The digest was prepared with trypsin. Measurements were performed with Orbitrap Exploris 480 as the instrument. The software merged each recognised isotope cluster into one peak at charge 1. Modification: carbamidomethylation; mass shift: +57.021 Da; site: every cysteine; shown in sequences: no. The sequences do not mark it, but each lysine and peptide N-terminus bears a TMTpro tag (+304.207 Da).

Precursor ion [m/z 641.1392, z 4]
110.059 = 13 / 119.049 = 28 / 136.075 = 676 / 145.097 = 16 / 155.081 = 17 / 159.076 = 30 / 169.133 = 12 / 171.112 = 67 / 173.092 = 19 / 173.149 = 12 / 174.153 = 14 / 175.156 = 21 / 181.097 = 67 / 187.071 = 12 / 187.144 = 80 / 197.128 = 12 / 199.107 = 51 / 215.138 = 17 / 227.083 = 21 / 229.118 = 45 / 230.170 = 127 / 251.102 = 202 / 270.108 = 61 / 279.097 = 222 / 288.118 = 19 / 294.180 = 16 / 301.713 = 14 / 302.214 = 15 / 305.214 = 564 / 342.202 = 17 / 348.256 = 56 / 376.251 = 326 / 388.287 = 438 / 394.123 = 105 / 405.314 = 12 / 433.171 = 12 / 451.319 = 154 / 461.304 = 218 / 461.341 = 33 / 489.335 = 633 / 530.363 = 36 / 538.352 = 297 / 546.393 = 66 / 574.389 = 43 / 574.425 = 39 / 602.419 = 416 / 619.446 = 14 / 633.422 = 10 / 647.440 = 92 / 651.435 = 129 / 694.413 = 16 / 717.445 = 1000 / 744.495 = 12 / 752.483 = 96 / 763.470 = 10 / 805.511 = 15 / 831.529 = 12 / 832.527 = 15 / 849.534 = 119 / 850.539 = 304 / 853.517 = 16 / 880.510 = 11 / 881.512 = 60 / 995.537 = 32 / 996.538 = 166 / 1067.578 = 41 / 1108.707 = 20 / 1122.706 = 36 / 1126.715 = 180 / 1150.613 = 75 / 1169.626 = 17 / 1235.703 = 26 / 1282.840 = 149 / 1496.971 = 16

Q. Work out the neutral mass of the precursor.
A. First m/z − 1.00728, then × 4: 2560.528 Da.

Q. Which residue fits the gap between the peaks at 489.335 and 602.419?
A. A gap of 113.084 fits leucine or isoleucine (L/I), residue mass 113.084.

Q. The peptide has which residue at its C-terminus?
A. It is lysine (K).

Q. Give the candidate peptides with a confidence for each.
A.
  ALIDYDATLKPTLSK (confidence 0.99)

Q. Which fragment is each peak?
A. 717.445 b4, 136.075 imm Y, 489.335 b2, 305.214 tag ion, 602.419 b3, 376.251 b1, 538.352 y2, 279.097 int. DY, 251.102 int. DY-CO, 451.319 y1, 651.435 y3, 849.534 y5, 394.123 int. DYD, 752.483 y4, 647.440 int. TLK, 187.144 int. TL-CO, 181.097 int. PT-H2O, 171.112 int. PT-CO, 546.393 int. LK, 270.108 int. DAT-H2O, 348.256 a1, 199.107 int. PT, 229.118 int. ID, 574.425 a3, 530.363 int. KP, 461.341 a2, 995.537 b6, 159.076 int. DA-CO, 173.092 int. AT, 288.118 int. DAT, 342.202 int. LID, 215.138 int. TL, 155.081 int. AT-H2O, 145.097 int. AT-CO, 831.529 y5-H2O, 197.128 int. TL-H2O, 744.495 int. TLKP, 187.071 int. DA, 880.510 b5, 633.422 y3-H2O

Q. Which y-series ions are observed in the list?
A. y1, y2, y3, y4 and y5.